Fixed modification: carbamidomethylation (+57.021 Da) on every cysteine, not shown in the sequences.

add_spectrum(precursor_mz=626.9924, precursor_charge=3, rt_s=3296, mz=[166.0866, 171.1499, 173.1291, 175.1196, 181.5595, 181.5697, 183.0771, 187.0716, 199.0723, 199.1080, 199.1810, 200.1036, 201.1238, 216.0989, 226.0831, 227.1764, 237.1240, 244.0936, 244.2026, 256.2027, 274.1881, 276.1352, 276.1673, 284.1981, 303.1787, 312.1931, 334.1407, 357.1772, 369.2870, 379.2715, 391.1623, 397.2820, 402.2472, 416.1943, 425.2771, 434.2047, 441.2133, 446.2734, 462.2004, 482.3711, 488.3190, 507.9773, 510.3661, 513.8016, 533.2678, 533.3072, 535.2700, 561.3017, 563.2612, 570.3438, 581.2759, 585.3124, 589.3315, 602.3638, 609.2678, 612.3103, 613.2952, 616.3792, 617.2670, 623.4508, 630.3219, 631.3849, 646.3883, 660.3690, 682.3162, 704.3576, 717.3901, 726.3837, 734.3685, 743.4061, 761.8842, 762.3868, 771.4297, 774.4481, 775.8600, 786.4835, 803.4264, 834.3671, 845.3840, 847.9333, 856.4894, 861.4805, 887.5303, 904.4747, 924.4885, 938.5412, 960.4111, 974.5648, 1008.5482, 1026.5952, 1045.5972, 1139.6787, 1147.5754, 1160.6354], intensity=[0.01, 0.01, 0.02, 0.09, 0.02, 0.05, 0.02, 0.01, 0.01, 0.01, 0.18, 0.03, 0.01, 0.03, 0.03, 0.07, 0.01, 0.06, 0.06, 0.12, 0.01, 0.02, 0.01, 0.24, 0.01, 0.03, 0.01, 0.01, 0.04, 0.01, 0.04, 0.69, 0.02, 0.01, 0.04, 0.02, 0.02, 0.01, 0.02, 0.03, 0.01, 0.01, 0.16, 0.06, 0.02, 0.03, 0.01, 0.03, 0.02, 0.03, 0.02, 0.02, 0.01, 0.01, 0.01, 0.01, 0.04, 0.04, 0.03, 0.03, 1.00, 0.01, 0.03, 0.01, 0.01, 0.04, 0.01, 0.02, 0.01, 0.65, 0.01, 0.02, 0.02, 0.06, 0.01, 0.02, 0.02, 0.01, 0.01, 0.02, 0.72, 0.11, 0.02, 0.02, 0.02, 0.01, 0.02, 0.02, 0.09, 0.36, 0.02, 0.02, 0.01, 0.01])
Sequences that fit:
* AQFGSDLDASTK(+42.01)QTLVR 90%
PTMs: acetylation on K12
Chemical formula: C80H131N23O29
Calculated monoisotopic mass: 1877.9483 Da
Precursor mass error: +3.8 ppm
Matched intensity: 5%
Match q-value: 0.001
From protein: ATP synthase subunit alpha, mitochondrial (ATP1, P07251)
Species: Saccharomyces cerevisiae
Observed mass: 1877.955 Da
Specificity: one end was not made by the enzyme
Residues whose order the peaks leave open: F3-L7, T14-L15
Ions assigned: y1 at 175.1196, b2-NH3 at 183.0771, b2 at 200.1036, y2 at 274.1881, y4 at 488.3190, y5 at 616.3792, y6 at 786.4835, b8 at 834.3671, y7 at 887.5303, y16++ at 904.4747, y8 at 974.5648, y9 at 1045.5972, y10 at 1160.6354

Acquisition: Organism: Saccharomyces cerevisiae. Recorded for this sample: material: cells; medium: medium lacking leucine and uracil. The peptides come from proteins digested with trypsin. Acquired on Orbitrap Eclipse with HCD.